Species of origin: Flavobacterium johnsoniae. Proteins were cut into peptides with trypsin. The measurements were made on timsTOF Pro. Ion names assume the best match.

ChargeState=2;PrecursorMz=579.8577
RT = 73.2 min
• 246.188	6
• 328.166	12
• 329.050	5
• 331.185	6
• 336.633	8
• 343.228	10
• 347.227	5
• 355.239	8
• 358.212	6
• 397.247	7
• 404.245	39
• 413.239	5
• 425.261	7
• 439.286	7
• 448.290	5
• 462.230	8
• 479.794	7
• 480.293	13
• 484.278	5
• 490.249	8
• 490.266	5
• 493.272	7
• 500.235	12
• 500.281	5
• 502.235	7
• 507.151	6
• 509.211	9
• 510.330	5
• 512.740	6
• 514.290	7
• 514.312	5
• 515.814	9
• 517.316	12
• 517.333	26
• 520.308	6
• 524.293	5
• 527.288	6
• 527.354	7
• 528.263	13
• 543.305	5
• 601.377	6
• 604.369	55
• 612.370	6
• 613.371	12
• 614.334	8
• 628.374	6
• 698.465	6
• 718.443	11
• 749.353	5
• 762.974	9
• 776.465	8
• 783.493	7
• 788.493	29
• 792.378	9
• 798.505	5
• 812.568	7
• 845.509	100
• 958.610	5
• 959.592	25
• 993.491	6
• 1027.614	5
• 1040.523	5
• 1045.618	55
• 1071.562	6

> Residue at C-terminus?
Lysine (K).

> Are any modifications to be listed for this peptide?
No, there is none to report.

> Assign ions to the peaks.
{"347.227": "y3", "404.245": "y4", "517.333": "y5", "604.369": "y6", "788.493": "y8", "845.509": "y9", "958.610": "y10", "479.794": "y10²⁺", "1045.618": "y11", "1027.614": "y11-H2O", "514.312": "y11-H2O²⁺"}

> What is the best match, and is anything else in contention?
ISIGALSLGISK - 99%

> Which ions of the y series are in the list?
y3, y4, y5, y6, y8, y9, y10 and y11.